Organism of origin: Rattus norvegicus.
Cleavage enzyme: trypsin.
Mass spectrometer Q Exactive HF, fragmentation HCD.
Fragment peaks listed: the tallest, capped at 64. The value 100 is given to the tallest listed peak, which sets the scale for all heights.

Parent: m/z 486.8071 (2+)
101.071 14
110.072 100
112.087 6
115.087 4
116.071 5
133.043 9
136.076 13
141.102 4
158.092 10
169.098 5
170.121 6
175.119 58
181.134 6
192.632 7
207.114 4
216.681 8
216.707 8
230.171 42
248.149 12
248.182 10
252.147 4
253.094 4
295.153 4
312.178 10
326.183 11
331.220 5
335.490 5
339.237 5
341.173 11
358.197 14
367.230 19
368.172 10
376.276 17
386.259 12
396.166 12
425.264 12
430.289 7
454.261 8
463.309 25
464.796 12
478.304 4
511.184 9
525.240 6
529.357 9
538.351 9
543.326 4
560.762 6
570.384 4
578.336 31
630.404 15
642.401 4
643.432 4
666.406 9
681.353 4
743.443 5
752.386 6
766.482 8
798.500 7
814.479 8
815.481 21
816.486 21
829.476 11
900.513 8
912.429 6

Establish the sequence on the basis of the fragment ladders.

The 2+ precursor at m/z 486.8071 corresponds to a neutral mass of 971.600 Da.

y series (read from the C-terminus; start 19.018, water plus a proton):
y1 175.119: +156.101 = R
y 543.326: +368.207 = an open gap
y 642.401: +99.075 = V
Between the last y ion and the whole peptide (MH+): 330.21 = T with the terminal +229.16

b ladder as read from the N-terminus, with a proton (1.007) as the base:
b1 331.220: +330.213 = T with the terminal +229.16
b2 430.289: +99.069 = V
b3 529.357: +99.068 = V
b4 630.404: +101.047 = T
b6 798.500: +168.096 = a mass that would fit A + P
Between the last b ion and the whole peptide (MH+ - H2O): 156.10 = R

Result: [TMT6plex]-TVVT<gap 168.096>R, incomplete where a mass is shown.

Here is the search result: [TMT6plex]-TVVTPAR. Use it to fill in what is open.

PA accounts for the 168.096 gap (calc. 168.090).
The peptide's calculated mass is 971.597 Da.

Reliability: highly likely
Assigned peaks:
175.119: y1
543.326: y5
642.401: y6
331.220: b1
430.289: b2
529.357: b3
630.404: b4
798.500: b6
158.092: y1-NH3
326.183: y3-NH3
112.087: imm(R-NH3)
230.171: tag ion